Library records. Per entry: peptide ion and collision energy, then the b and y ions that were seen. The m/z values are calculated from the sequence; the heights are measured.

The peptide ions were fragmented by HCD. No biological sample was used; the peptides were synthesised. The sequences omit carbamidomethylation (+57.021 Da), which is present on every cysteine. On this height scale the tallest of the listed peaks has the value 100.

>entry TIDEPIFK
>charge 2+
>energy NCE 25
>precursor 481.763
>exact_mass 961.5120
Ion m/z           RelativeIntensity assignment
=====================================================
147.113           1                 y(1)
215.139           21                b(2)
294.181           4                 y(2)
330.166           2                 b(3)
374.697           1                 y(6)^2
407.265           1                 y(3)
431.239           3                 y(7)^2
459.209           1                 b(4)
504.318           11                y(4)
633.361           7                 y(5)
748.388           100               y(6)
816.414           1                 b(7)
861.472           3                 y(7)

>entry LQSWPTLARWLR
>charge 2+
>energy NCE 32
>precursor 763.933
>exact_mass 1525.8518
Ion m/z           RelativeIntensity assignment
=====================================================
175.119           100               y(1)
242.150           82                b(2)
288.203           10                y(2)
329.182           60                b(3)
474.282           16                y(3)
506.806           45                y(8)^2
599.846           20                y(9)^2
643.362           43                y(10)^2
707.391           28                y(11)^2
1012.605          63                y(8)
1239.663          11                b(10)
1285.716          17                y(10)
1352.747          35                b(11)

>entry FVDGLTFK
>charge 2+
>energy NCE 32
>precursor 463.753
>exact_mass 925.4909
Ion m/z           RelativeIntensity assignment
=====================================================
147.113           7                 y(1)
247.144           13                b(2)
294.181           21                y(2)
362.171           2                 b(3)
395.229           18                y(3)
508.313           2                 y(4)
565.334           23                y(5)
633.324           1                 b(6)
680.361           100               y(6)
779.430           26                y(7)

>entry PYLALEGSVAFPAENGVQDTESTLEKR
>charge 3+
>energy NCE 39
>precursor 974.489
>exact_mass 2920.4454
Ion m/z           RelativeIntensity assignment
=====================================================
175.119           61                y(1)
261.123           100               b(2)
303.214           52                y(2)
374.207           62                b(3)
432.257           10                y(3)
445.245           48                b(4)
545.341           8                 y(4)
558.329           14                b(5)
646.388           9                 y(5)
687.371           8                 b(6)
733.420           30                y(6)
744.393           4                 b(7)
831.425           9                 b(8)
862.463           12                y(7)
930.493           3                 b(9)
963.511           44                y(8)
1001.530          6                 b(10)
1078.537          23                y(9)
1206.596          26                y(10)
1305.664          5                 y(11)
1362.686          14                y(12)
1476.729          5                 y(13)
1676.809          3                 y(15)
1773.861          9                 y(16)
1920.930          3                 y(17)

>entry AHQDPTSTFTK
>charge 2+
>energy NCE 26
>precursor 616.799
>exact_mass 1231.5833
Ion m/z           RelativeIntensity assignment
=====================================================
147.113           5                 y(1)
209.103           100               b(2)
248.160           8                 y(2)
337.162           23                b(3)
395.229           4                 y(3)
452.189           24                b(4)
496.277           3                 y(4)
512.751           1                 y(9)^2
543.746           1                 b(10)^2
581.280           39                y(10)^2
583.309           2                 y(5)
650.289           1                 b(6)
684.356           2                 y(6)
781.409           43                y(7)
838.369           2                 b(8)
896.436           32                y(8)
985.437           5                 b(9)
1024.495          76                y(9)
1086.485          3                 b(10)

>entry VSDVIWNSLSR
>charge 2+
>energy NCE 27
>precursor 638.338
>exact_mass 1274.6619
Ion m/z           RelativeIntensity assignment
=====================================================
175.119           4                 y(1)
187.108           13                b(2)
262.151           5                 y(2)
302.135           45                b(3)
375.235           3                 y(3)
381.698           1                 y(6)^2
401.203           29                b(4)
438.240           3                 y(7)^2
462.267           9                 y(4)
487.775           1                 y(8)^2
514.287           10                b(5)
545.288           1                 y(9)^2
576.310           28                y(5)
588.804           1                 y(10)^2
700.366           3                 b(6)
762.389           100               y(6)
814.409           1                 b(7)
875.473           66                y(7)
901.441           1                 b(8)
974.542           11                y(8)
1014.525          1                 b(9)
1089.569          19                y(9)
1176.601          11                y(10)

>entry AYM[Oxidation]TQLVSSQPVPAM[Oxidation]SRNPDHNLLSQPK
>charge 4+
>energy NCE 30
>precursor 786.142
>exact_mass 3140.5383
Ion m/z           RelativeIntensity assignment
=====================================================
147.113           2                 y(1)
235.108           3                 b(2)
244.166           15                y(2)
382.143           7                 b(3)
459.256           5                 y(4)
572.340           3                 y(5)
607.641           23                y(16)^3
611.249           8                 b(5)
673.014           3                 y(18)^3
685.424           3                 y(6)
724.333           15                b(6)
823.402           9                 b(7)
862.431           2                 y(15)^2
910.957           100               y(16)^2
936.526           9                 y(8)
960.491           10                y(17)^2
1009.018          79                y(18)^2
1116.563          3                 y(20)^2
1160.079          12                y(21)^2
1209.613          2                 y(22)^2

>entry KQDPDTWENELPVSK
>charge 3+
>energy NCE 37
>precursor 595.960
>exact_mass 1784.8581
Ion m/z           RelativeIntensity assignment
=====================================================
147.113           8                 y(1)
215.637           3                 y(4)^2
234.145           42                y(2)
257.161           4                 b(2)
333.213           5                 y(3)
372.188           24                b(3)
430.266           100               y(4)
543.350           22                y(5)
584.267           16                b(5)
622.265           1                 b(10)^2
659.320           1                 y(11)^2
672.393           9                 y(6)
685.315           31                b(6)
786.436           19                y(7)
871.394           14                b(7)
915.478           14                y(8)
1000.437          5                 b(8)
1101.557          1                 y(9)
1243.523          1                 b(10)

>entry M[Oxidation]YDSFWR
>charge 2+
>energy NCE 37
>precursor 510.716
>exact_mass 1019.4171
Ion m/z           RelativeIntensity assignment
=====================================================
175.119           52                y(1)
311.106           9                 b(2)
361.198           32                y(2)
426.133           4                 b(3)
508.267           22                y(3)
595.299           100               y(4)
710.326           75                y(5)
873.389           24                y(6)

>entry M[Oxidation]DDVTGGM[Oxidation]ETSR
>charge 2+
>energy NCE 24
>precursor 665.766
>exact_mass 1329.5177
Ion m/z           RelativeIntensity assignment
=====================================================
175.119           3                 y(1)
262.151           6                 y(2)
263.070           25                b(2)
363.199           6                 y(3)
377.163           1                 y(7)^2
378.097           43                b(3)
427.687           2                 y(8)^2
477.165           46                b(4)
492.241           6                 y(4)
534.735           1                 y(10)^2
578.213           20                b(5)
592.248           1                 y(11)^2
635.234           5                 b(6)
639.277           4                 y(5)
692.256           1                 b(7)
696.298           14                y(6)
753.320           63                y(7)
839.291           2                 b(8)
854.367           100               y(8)
953.436           17                y(9)
968.334           2                 b(9)
1068.463          12                y(10)
1156.413          1                 b(11)
1183.490          3                 y(11)

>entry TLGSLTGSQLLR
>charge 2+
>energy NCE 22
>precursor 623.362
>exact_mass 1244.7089
Ion m/z           RelativeIntensity assignment
=====================================================
175.119           11                y(1)
215.139           56                b(2)
272.160           12                b(3)
288.203           7                 y(2)
359.193           21                b(4)
387.727           1                 y(7)^2
401.287           5                 y(3)
472.277           17                b(5)
487.785           1                 y(9)^2
516.296           21                y(10)^2
529.346           5                 y(4)
572.838           8                 y(11)^2
573.324           14                b(6)
616.378           11                y(5)
630.346           2                 b(7)
673.399           59                y(6)
717.378           1                 b(8)
774.447           82                y(7)
845.436           1                 b(9)
887.531           25                y(8)
958.520           3                 b(10)
974.563           14                y(9)
1031.584          100               y(10)
1071.604          3                 b(11)
1144.668          1                 y(11)

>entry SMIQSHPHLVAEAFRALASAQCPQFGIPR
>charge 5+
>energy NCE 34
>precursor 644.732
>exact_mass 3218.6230
Ion m/z           RelativeIntensity assignment
=====================================================
175.119           40                y(1)
219.080           27                b(2)
272.172           44                y(2)
295.176           4                 y(5)^2
332.164           9                 b(3)
385.256           7                 y(3)
407.732           48                y(7)^2
442.277           84                y(4)
459.716           15                b(8)^2
460.222           7                 b(4)
487.747           8                 y(8)^2
516.258           16                b(9)^2
547.254           4                 b(5)
565.792           15                b(10)^2
589.346           100               y(5)
601.311           10                b(11)^2
630.333           11                b(17)^3
630.665           5                 y(17)^3
654.012           14                b(18)^3
665.832           8                 b(12)^2
666.330           8                 y(12)^2
683.023           13                b(19)^3
684.313           10                b(6)
717.404           28                y(6)
730.381           6                 y(20)^3
749.388           7                 b(21)^3
814.457           90                y(7)
888.454           7                 b(16)^2
918.425           10                b(8)
944.996           10                b(17)^2
945.494           8                 y(17)^2
974.488           8                 y(8)
980.515           16                b(18)^2
1024.031          19                b(19)^2
1059.549          15                b(20)^2
1123.579          20                b(21)^2

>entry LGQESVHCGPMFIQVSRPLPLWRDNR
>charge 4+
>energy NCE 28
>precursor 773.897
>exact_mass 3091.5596
Ion m/z           RelativeIntensity assignment
=====================================================
171.113           15                b(2)
175.119           30                y(1)
289.162           100               y(2)
299.171           18                b(3)
428.214           13                b(4)
709.054           14                y(17)^3
728.062           60                y(18)^3
745.378           25                b(20)^3
746.369           52                y(5)
751.373           22                b(7)
781.405           95                y(19)^3
818.955           12                y(13)^2
827.091           92                y(20)^3
859.453           14                y(6)
860.114           14                y(21)^3
935.476           46                b(24)^3
973.490           13                b(25)^3
1012.496          16                b(18)^2
1091.589          23                y(18)^2
1171.604          18                y(19)^2

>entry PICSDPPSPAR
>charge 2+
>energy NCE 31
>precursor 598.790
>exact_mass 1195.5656
Ion m/z           RelativeIntensity assignment
=====================================================
175.119           2                 y(1)
211.144           11                b(2)
312.677           3                 y(6)^2
343.209           1                 y(3)
371.175           10                b(3)
430.241           1                 y(4)
458.207           2                 b(4)
493.722           2                 y(9)^2
527.294           5                 y(5)
550.264           1                 y(10)^2
573.234           17                b(5)
624.346           100               y(6)
670.286           1                 b(6)
739.373           2                 y(7)
767.339           1                 b(7)
826.405           6                 y(8)
854.371           1                 b(8)
986.436           26                y(9)
1099.520          4                 y(10)